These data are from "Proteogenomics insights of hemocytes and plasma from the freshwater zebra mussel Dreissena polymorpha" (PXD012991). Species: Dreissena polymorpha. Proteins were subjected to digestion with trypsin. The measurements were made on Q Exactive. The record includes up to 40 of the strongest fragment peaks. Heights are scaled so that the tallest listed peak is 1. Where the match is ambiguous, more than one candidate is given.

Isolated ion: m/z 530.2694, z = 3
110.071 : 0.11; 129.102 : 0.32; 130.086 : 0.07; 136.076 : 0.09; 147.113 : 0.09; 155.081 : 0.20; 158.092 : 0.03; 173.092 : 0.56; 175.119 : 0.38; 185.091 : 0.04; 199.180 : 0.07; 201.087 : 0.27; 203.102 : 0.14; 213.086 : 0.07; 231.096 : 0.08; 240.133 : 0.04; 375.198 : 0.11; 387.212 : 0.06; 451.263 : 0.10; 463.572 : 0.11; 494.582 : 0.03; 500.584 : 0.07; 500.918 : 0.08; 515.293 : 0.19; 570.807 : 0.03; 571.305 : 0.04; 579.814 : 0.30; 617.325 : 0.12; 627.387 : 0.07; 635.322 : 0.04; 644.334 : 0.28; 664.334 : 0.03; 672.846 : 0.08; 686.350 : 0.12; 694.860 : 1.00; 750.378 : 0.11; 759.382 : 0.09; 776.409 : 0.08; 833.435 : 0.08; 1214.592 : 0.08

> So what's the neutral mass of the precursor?
Multiplying (m/z − 1.00728) by 3 gives a neutral mass of 1587.786 Da.

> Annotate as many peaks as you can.
y1-17 at 158.092, a2 at 173.092, y1 at 175.119, b2 at 201.087, internal ET-28 at 203.102, internal ET-18 at 213.086, internal ET at 231.096, y3 at 375.198, y6^2 at 387.212, y7^2 at 451.263, y11^3 at 463.572, y8^2 at 515.293, y9-18^2 at 570.807, y9-17^2 at 571.305, y9^2 at 579.814, y5 at 617.325, y10^2 at 644.334, y11-17^2 at 686.350, y11^2 at 694.860, y12-18^2 at 750.378, y12^2 at 759.382, b10 at 1214.592

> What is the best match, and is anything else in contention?
AETEEQKRLEAER
P(correct): 99%